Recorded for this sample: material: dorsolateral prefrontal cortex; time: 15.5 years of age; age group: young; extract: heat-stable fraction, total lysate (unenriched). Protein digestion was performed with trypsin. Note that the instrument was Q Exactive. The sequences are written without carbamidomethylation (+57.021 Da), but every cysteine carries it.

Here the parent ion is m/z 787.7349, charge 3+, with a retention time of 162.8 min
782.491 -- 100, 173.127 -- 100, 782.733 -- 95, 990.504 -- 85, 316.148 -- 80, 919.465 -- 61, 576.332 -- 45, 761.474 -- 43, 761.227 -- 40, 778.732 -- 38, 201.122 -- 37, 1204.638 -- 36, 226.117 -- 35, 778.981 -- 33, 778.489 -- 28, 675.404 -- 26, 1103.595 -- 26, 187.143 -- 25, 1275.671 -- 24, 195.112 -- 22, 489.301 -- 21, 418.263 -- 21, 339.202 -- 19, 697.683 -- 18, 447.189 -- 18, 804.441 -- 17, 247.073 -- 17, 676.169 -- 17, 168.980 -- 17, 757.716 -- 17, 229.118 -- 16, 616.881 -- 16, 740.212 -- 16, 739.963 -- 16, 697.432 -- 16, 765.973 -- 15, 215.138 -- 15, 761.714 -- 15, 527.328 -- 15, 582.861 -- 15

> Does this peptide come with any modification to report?
No modification to report.

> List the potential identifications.
SIDMVDSPQLATLADEVSASLAK
Conf.: 99%

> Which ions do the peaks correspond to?
173.127 [a2], 990.504 [y10], 316.148 [b3], 919.465 [y9], 576.332 [y6], 201.122 [b2], 1204.638 [y12], 226.117 [int. PQ], 675.404 [y7], 1103.595 [y11], 187.143 [int. TL-CO], 1275.671 [y13], 489.301 [y5], 418.263 [y4], 339.202 [int. PQL], 447.189 [b4], 804.441 [y8], 247.073 [int. DM], 229.118 [int. ID], 215.138 [int. TL]

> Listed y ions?
y4, y5, y6, y7, y8, y9, y10, y11, y12 and y13.